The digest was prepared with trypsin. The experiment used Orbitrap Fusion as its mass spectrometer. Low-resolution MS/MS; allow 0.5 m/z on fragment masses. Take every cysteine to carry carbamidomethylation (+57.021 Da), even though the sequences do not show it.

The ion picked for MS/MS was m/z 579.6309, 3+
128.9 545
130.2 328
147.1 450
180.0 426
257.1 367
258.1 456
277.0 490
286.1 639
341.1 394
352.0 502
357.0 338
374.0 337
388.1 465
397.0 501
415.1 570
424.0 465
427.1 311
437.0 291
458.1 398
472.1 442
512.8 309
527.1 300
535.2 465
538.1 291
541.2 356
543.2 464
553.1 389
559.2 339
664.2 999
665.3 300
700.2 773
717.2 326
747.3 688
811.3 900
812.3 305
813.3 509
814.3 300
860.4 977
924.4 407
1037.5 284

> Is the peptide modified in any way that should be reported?
Yes, report oxidation on M10.

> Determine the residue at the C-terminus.
The residue is lysine (K).

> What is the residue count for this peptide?
Residue count: 15.

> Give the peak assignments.
- y1 +K, 147.1
- y3 +LQ, 388.1
- y4 +F, 535.2
- y5 +E, 664.2
- y6 +M[Oxidation], 811.3
- y7 +L, 924.4
- y8 +I, 1037.5
- b3 +IGD, 286.1
- b4 +E, 415.1
- b5 +G, 472.1
- b7 +VE, 700.2
- b8 +I, 813.3
- y2-H2O, 257.1
- b6-H2O, 553.1
- a3, 258.1
- y5 13C, 665.3
- b8 13C, 814.3

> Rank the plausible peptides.
IGDEGVEILM[Oxidation]EFLQK [99%]

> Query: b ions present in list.
b3, b4, b5, b7 and b8.

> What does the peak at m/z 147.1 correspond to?
The peak at m/z 147.1 comes from y1, that is, the last residue (K), charge 1+.

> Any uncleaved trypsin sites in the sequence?
Zero missed sites.

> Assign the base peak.
mz=664.2; ion=y5; description=the last 5 residues (EFLQK), charge 1+